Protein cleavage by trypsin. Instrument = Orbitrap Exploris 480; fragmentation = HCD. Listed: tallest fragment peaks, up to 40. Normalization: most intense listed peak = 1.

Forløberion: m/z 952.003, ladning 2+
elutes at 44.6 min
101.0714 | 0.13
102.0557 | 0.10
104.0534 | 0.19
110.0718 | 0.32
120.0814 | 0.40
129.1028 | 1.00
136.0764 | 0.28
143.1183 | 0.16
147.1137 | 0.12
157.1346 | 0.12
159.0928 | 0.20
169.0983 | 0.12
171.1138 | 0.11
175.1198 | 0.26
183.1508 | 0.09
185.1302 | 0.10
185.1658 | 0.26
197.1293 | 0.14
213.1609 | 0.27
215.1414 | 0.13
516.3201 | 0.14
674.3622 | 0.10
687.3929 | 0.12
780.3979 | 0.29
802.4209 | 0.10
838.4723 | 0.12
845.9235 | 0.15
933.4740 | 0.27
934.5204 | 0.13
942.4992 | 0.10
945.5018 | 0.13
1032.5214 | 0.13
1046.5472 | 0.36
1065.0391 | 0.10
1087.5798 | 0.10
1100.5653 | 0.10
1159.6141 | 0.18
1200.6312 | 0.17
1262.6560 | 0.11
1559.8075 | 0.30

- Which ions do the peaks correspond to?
  104.0534	immonium M
110.0718	immonium H
136.0764	immonium Y
175.1198	y1
185.1658	a2
197.1293	int. TI-H2O
213.1609	b2
215.1414	int. TI
674.3622	y11(2+)
687.3929	y5
780.3979	y13(2+)
802.4209	y6
845.9235	y14(2+)
933.4740	y7
1046.5472	y8
1159.6141	y9
1559.8075	y13

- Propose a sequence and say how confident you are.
  VIMPDSTILMDYVLHR [99%]

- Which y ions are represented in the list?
  y1, y5, y6, y7, y8, y9, y11, y13 and y14.

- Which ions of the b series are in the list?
  b2.